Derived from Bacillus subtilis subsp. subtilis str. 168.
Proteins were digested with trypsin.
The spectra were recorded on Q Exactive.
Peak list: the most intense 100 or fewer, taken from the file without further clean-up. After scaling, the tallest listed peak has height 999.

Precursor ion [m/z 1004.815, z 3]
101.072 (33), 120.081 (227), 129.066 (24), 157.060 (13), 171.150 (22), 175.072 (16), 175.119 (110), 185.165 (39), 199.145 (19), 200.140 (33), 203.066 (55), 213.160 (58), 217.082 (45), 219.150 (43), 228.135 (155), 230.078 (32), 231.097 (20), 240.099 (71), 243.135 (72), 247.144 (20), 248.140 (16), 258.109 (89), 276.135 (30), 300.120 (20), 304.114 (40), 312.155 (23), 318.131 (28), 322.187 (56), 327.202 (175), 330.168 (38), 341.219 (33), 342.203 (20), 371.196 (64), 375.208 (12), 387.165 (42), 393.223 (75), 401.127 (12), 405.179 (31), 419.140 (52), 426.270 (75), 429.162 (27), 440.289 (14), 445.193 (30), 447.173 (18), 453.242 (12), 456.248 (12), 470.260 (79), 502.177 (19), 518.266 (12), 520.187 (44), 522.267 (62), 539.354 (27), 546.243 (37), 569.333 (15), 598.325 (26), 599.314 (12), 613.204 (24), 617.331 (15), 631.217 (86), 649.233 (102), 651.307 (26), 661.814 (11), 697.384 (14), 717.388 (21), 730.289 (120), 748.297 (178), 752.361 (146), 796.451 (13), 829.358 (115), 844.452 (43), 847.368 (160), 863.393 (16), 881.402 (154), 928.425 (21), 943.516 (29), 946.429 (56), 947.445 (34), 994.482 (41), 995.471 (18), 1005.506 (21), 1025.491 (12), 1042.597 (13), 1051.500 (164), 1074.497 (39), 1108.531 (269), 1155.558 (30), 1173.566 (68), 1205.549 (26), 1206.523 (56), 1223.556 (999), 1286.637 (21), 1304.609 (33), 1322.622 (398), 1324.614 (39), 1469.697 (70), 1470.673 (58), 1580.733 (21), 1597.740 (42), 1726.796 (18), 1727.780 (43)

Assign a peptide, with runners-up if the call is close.
1. SDTDTEVVVQVIEQFVN(deam)GGLETEEAFR [99%]

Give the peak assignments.
175.119 y1
322.187 y2
393.223 y3
522.267 y4
651.307 y5
752.361 y6
881.402 y7
994.482 y8
1051.500 y9
1108.531 y10
1223.556 y11
1322.622 y12
661.814 y12++
1469.697 y13
1597.740 y14
1726.796 y15
203.066 b2
304.114 b3
419.140 b4
520.187 b5
649.233 b6
748.297 b7
847.368 b8
946.429 b9
1074.497 b10
1173.566 b11
1286.637 b12
863.393 y7-H2O
1205.549 y11-H2O
1206.523 y11-NH3
1304.609 y12-H2O
1580.733 y14-NH3
1025.491 y18-NH3++
401.127 b4-H2O
502.177 b5-H2O
631.217 b6-H2O
730.289 b7-H2O
829.358 b8-H2O
928.425 b9-H2O
1155.558 b11-H2O
175.072 a2
171.150 internal VV-CO
185.165 internal VI-CO
199.145 internal VV
200.140 internal VQ-CO
213.160 internal VI
217.082 internal DT
219.150 internal FV-CO
228.135 internal VQ
230.078 internal N(deam)GG
231.097 internal TE
240.099 internal EQ-H2O
243.135 internal IE
247.144 internal FV
248.140 internal QF-CO
258.109 internal EQ
276.135 internal QF
300.120 internal TDT-H2O
312.155 internal TEV-H2O
318.131 internal TDT
327.202 internal VVQ
330.168 internal TEV
341.219 internal QVI
342.203 internal VIE
371.196 internal IEQ
387.165 internal EQF-H2O
405.179 internal EQF
426.270 internal VVVQ
440.289 internal VQVI
445.193 internal DTEV
447.173 internal TDTE
470.260 internal QVIE
101.072 imm Q
120.081 imm F

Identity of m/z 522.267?
The ion y4 accounts for m/z 522.267: the last 4 residues (EAFR), charge 1+.

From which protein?
Glutamine--fructose-6-phosphate aminotransferase [isomerizing] (glmS, P0CI73), residues 120 to 146.